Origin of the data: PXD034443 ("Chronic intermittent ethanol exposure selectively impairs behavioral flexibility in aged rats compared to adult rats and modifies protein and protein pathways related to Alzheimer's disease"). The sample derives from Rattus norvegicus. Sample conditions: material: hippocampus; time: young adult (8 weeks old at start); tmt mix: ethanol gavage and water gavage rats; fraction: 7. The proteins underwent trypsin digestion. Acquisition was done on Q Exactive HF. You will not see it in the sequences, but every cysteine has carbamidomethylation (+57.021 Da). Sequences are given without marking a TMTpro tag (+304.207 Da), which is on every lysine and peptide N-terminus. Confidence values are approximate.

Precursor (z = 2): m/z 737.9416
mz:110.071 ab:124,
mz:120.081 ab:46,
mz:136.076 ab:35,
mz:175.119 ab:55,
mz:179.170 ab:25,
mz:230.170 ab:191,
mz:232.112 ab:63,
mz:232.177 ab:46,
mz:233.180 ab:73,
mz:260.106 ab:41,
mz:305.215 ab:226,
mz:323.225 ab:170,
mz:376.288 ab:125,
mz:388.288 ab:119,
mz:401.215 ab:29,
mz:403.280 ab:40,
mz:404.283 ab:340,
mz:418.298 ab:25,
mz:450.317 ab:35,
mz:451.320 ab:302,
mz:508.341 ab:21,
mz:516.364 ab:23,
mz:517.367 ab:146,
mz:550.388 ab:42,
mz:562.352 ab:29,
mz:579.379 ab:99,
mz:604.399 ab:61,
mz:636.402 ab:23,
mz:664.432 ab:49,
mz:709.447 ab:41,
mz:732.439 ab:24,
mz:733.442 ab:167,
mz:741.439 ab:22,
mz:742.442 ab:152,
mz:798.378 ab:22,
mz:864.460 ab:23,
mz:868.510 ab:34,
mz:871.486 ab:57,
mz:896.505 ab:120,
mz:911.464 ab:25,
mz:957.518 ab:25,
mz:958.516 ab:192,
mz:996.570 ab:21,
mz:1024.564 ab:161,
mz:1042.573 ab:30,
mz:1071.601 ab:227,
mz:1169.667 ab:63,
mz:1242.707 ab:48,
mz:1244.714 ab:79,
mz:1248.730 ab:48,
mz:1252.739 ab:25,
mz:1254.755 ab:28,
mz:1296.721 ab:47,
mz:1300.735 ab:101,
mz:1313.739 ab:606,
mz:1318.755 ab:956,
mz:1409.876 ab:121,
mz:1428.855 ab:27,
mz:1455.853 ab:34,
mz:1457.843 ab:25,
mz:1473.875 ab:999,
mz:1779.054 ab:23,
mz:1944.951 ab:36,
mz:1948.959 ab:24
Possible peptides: {"VISEYQK": 0.99}
PTMs: only the fixed ones
Chemical formula: C55[13C]14H113N11[15N]4O19
Theoretical neutral mass: 1473.8688 Da
Share of listed intensity explained: 34%
Cleavages seen: 6 of 6
Precursor neutral mass: 1473.869 Da
Order taken from the database: none
Fragment ions: immonium Y (136.076), tag ion (305.215), a1 (376.288), b1 (404.283), y1 (451.320), b2 (517.367), y2-NH3 (562.352), y2 (579.379), b3 (604.399), b4 (733.442), y3 (742.442), a5 (868.510), y4 (871.486), b5 (896.505), y5 (958.516), a6 (996.570), b6 (1024.564), y6 (1071.601)